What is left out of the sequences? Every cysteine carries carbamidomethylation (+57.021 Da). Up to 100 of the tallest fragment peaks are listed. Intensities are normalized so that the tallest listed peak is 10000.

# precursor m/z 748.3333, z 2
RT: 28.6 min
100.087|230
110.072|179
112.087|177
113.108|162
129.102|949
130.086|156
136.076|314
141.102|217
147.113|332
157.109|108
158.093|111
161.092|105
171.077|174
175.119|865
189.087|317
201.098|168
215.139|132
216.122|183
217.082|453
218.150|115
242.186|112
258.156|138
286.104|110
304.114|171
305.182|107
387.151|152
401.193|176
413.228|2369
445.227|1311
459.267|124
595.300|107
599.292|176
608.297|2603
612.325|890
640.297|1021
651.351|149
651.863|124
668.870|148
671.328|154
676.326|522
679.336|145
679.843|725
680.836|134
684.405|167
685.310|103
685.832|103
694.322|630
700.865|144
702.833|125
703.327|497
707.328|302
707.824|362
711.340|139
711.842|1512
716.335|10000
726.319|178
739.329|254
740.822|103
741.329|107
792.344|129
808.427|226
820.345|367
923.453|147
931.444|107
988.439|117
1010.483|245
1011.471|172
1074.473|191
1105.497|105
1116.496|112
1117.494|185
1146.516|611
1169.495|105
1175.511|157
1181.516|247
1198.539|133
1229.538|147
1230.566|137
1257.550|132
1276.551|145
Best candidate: TDSTSDGRPAWM[+15.9949]R (very strong)
Modifications: oxidation on M12
Chemical formula: C60H94N20O23S
Precursor mass error: -0.1 ppm
Intensity explained: 63%
Bond coverage: 6 of 12
Source protein: Cytoplasmic dynein 1 heavy chain 1 (DYNC1H1, Q14204)
Precursor neutral mass: 1494.652 Da
Annotated peaks: 112.09 imm R-NH3 | 157.11 y1-H2O | 158.09 y1-NH3 | 175.12 y1 | 189.09 a2 | 217.08 b2 | 258.16 y2-CH4SO | 286.10 b3-H2O | 304.11 b3 | 387.15 b4-H2O | 413.23 y7-CH4SO++ | 445.23 y7++ | 608.30 y11-CH4SO++ | 612.33 y5-CH4SO | 640.30 y11++ | 676.33 y5 | 716.34 precursor-CH4SO++ | 739.33 precursor-H2O++ | 792.34 a8 | 820.35 b8 | 988.44 b10 | 1074.47 y9-NH3 | 1257.55 b12-CH4SO

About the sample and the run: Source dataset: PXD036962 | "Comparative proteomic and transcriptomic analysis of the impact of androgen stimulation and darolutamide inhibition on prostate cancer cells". The sample was prepared from Homo sapiens. Conditions of this sample: strain: VCaP; material: prostate cancer cell line. Digestion enzyme: trypsin. Spectra from Q Exactive Plus, fragmentation method HCD.